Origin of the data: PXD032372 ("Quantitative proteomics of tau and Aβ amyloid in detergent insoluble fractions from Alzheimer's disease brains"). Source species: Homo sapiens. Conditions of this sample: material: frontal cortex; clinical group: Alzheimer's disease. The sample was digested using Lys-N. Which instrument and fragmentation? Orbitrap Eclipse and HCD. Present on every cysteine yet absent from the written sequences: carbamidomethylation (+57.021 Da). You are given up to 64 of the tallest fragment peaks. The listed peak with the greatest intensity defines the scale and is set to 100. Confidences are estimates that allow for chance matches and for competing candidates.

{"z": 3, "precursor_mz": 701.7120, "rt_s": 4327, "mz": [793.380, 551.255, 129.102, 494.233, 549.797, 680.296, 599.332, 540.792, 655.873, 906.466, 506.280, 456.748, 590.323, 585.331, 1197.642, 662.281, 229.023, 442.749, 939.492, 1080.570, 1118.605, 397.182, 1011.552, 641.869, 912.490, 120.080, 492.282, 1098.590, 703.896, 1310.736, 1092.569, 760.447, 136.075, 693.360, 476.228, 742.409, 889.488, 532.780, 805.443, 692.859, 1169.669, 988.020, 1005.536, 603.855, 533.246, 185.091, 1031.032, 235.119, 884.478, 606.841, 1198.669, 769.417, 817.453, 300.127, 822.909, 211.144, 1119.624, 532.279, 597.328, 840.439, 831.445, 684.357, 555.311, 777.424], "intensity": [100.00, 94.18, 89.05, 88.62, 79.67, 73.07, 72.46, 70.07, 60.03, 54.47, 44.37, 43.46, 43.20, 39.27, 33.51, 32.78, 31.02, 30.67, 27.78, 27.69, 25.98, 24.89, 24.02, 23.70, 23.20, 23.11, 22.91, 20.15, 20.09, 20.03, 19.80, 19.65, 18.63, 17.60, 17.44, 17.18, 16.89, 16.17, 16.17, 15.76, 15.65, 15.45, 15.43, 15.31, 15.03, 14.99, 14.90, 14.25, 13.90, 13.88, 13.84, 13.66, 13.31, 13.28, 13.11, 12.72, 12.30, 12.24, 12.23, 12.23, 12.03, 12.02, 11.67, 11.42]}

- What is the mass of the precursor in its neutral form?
  (m/z − 1.00728) × 3 = 2102.114 Da.

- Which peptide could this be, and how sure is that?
  KNSDRTPLVSVLLEGPPHSG
Probability: 0.99
Other candidates: none

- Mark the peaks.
  211.144 -> int. PL, 235.119 -> int. PH, 300.127 -> y3, 397.182 -> y4, 456.748 -> b8(2+), 476.228 -> y5-H2O, 494.233 -> y5, 506.280 -> b9(2+), 533.246 -> y6-H2O, 540.792 -> b10-H2O(2+), 549.797 -> b10(2+), 551.255 -> y6, 590.323 -> b11-H2O(2+), 599.332 -> b11(2+), 655.873 -> b12(2+), 662.281 -> y7-H2O, 680.296 -> y7, 703.896 -> b13-NH3(2+), 793.380 -> y8, 805.443 -> b15(2+), 906.466 -> y9, 912.490 -> b8, 988.020 -> y19(2+), 1005.536 -> y10, 1011.552 -> b9, 1080.570 -> b10-H2O, 1092.569 -> y11, 1098.590 -> b10, 1197.642 -> b11, 1310.736 -> b12

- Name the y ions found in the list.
  y3, y4, y5, y6, y7, y8, y9, y10, y11 and y19.